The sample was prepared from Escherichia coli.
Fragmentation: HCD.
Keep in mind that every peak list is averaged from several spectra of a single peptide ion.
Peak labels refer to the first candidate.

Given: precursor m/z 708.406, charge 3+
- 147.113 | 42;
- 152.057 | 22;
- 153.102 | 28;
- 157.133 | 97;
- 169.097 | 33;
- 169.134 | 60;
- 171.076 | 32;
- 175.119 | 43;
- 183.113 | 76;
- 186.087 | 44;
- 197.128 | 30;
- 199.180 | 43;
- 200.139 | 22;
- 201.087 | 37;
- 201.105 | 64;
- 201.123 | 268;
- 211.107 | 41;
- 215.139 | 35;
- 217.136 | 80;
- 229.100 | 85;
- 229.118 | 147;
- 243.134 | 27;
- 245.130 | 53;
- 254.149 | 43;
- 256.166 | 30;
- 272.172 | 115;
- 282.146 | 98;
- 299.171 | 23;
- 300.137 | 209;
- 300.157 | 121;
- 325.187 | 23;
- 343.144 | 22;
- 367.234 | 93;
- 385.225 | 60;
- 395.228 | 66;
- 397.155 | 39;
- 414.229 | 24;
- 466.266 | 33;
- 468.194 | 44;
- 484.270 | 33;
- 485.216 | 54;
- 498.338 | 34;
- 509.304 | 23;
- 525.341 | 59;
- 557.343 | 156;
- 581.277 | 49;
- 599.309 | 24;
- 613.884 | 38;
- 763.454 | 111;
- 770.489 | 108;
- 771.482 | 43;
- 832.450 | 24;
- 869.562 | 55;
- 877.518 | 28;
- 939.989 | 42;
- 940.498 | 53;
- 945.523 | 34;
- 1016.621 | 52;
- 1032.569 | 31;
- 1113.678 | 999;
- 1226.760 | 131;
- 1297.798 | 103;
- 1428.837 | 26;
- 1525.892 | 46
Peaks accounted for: y7 = 770.489, y8 = 869.562, y9 = 1016.621, y10 = 1113.678, y10(2+) = 557.343, y11 = 1226.760, y11(2+) = 613.884, y12 = 1297.798, y13 = 1428.837, y14 = 1525.892, y14(2+) = 763.454, b2 = 229.118, b3 = 300.157, b2-18 = 211.107, b3-18 = 282.146, b4-18 = 395.228, b5-18 = 466.266, a2 = 201.123, int(AN) = 186.087, int(PM-28) = 201.105, int(PF-28) = 217.136, int(PM) = 229.100, int(PF) = 245.130, int(AIA) = 256.166, int(IAN) = 299.171, int(PMA) = 300.137, int(NPM) = 343.144, y7 M+1 = 771.482
Best hit: EVAIANPMALPFVSKLIPRG 99%
Elemental formula: C98H163N25O25S; Calculated monoisotopic mass: 2122.1973 Da; Share of listed intensity explained: 68%; Bonds covered: 10 of 19; Source protein: Quinoprotein glucose dehydrogenase (gcd, P15877); Protein's organism: Escherichia coli; Order not shown by the fragments: E1-V2, I4-N6, S14-G20